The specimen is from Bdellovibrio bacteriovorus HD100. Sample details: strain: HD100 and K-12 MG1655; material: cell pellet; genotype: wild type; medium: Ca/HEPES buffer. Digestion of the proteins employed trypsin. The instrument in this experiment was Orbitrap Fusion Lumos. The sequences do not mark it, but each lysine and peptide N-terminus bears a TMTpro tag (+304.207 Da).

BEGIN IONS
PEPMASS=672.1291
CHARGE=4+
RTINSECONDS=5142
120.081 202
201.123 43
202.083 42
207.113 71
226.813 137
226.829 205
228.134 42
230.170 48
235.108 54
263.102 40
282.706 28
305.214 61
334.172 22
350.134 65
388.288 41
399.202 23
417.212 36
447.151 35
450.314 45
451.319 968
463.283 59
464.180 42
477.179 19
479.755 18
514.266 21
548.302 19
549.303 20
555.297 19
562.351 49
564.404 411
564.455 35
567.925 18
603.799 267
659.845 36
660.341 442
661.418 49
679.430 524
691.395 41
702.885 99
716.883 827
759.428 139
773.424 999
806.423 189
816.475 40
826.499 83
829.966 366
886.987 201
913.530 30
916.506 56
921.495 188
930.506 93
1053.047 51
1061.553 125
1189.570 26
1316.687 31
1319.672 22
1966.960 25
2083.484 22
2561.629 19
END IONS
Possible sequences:
  SAVEDERDIILLNSFDIK, 0.99
Mods: only the fixed ones
Theoretical neutral mass: 2684.4882 Da
Mass error: -0.3 ppm
Share of listed intensity explained: 84%
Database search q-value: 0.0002
Precursor neutral mass: 2684.487 Da
Order not shown by the fragments: S1-A2, E6-D8
What each peak is: 451.319 (y(1)), 564.404 (y(2)), 282.706 (y(2)^2+), 679.430 (y(3)), 826.499 (y(4)), 913.530 (y(5)), 463.283 (b(2)), 562.351 (b(3)), 691.395 (b(4)), 806.423 (b(5)), 603.799 (b(8)^2+), 1319.672 (b(9)), 660.341 (b(9)^2+), 716.883 (b(10)^2+), 773.424 (b(11)^2+), 829.966 (b(12)^2+), 886.987 (b(13)^2+), 930.506 (b(14)^2+), 1061.553 (b(16)^2+), 661.418 (y(3)-H2O), 1189.570 (b(8)-NH3), 921.495 (b(14)-H2O^2+), 1053.047 (b(16)-NH3^2+), 202.083 (internal NS), 207.113 (internal SF-CO), 228.134 (internal LN), 235.108 (internal SF), 263.102 (internal FD), 350.134 (internal SFD), 464.180 (internal NSFD), 514.266 (internal ERDI), 120.081 (F immonium), 305.214 (tag ion)